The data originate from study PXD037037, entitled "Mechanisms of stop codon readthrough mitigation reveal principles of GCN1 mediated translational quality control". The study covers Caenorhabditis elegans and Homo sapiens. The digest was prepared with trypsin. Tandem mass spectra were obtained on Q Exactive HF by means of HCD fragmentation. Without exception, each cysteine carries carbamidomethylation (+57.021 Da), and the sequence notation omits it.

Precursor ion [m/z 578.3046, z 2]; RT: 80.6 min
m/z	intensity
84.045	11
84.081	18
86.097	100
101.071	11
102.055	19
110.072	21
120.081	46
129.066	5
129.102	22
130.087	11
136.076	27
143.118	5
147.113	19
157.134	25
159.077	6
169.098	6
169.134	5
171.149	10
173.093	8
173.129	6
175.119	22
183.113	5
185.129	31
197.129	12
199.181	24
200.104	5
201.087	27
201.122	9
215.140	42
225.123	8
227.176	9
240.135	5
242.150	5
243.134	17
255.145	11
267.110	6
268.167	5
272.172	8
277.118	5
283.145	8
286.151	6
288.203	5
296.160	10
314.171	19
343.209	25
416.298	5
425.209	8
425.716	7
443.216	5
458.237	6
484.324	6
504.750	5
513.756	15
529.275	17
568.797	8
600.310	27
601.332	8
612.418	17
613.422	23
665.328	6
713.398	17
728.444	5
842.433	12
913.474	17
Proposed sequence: ELAELAADAPR
ID confidence: secure, 99%
Not ruled out: nothing close
Formula: C49H82N14O18
Monoisotopic mass: 1154.5932 Da
Precursor mass error: +1.3 ppm
Intensity explained: 54%
Backbone bonds with an ion: 9 of 10
Neutral mass: 1154.595 Da
Residues the ladder does not order: E1-L2
Fragment assignments:
y1: 175.119
y2: 272.172
y3: 343.209
y4: 458.237
y5: 529.275
y6: 600.310
y7: 713.398
y8: 842.433
y9: 913.474
b2: 243.134
b3: 314.171
b4: 443.216
y2-NH3: 255.145
b2-H2O: 225.123
b3-H2O: 296.160
b4-H2O: 425.209
a1: 102.055
a2: 215.140
int(LA-CO): 157.134
int(AP): 169.098
int(AE-CO): 173.093
int(LA): 185.129
int(AE): 201.087
immonium E-H2O: 84.045
immonium L/I: 86.097